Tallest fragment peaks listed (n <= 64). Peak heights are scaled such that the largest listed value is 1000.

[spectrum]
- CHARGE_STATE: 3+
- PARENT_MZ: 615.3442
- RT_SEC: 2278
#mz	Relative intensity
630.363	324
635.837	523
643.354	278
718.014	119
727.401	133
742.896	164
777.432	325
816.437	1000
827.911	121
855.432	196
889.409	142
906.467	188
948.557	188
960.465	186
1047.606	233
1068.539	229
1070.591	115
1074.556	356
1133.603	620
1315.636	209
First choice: IVFTIHNLEFGANAIGK, probability 90%
Modifications: none | Elemental formula: C86H134N22O23 | Error: +6.3 ppm | Share of listed intensity explained: 56% | Cleavages seen: 7 of 16 | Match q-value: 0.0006 | Neutral mass: 1843.011 Da
Interpreted peaks:
630.363,y7
635.837,y12++
742.896,y14++
777.432,y8
816.437,y15++
906.467,y9
1133.603,y11

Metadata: The sample material stems from Arabidopsis thaliana. Sample details: strain: Col-0; time: 2.5 weeks growth; medium: soil, 16 hour photoperiod. Digest: trypsin. Mass spectrometer used: Q Exactive.